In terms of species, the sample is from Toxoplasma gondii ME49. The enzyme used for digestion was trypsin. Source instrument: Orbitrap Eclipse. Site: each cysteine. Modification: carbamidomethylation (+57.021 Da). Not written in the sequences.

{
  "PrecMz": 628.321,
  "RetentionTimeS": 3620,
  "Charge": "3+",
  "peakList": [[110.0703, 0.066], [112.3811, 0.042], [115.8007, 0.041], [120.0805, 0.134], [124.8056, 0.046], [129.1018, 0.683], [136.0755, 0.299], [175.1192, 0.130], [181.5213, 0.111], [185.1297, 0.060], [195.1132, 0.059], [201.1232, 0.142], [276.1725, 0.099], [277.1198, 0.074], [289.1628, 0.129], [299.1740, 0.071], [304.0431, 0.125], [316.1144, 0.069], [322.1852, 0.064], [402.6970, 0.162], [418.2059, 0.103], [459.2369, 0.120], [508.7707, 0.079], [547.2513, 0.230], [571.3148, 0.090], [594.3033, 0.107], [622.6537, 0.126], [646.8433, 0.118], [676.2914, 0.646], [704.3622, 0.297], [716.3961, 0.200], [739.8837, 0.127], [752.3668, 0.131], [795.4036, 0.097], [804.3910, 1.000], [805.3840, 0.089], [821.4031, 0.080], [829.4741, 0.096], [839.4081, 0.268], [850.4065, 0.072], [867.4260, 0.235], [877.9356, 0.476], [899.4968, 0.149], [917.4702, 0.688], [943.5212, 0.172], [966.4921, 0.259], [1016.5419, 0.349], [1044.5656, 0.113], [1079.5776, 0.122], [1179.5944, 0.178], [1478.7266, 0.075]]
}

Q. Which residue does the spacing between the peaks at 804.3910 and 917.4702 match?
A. A residue mass of 113.0841, that of leucine or isoleucine (L/I), matches the observed gap of 113.0792.

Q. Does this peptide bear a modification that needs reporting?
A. No modification to report.

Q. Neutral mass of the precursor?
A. 1881.941 Da, which is the difference m/z − 1.00728 multiplied by 3.

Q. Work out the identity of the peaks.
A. y1 +R (175.1192); y3 +GG (289.1628); y4 +E (418.2059); y5 +E (547.2513); y6 +E (676.2914); y7 +K (804.3910); y7++ (402.6970); y8 +L (917.4702); y8++ (459.2369); y9 +V (1016.5419); y9++ (508.7707); y10 +Y (1179.5944); y11++ +L (646.8433); y13 +AD (1478.7266); y13++ (739.8837); y15++ +FE (877.9356); b2 +KF (276.1725); b6 (704.3622); b7 +Y (867.4260); b8 +V (966.4921); b9 +L (1079.5776); y14-H2O++ (795.4036); b7-NH3 (850.4065); p-NH3+++ (622.6537); int. FE (277.1198); int. EAD (316.1144); imm. F (120.0805); imm. Y (136.0755)

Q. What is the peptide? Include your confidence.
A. KFEADLYVLKEEEGGR (99%)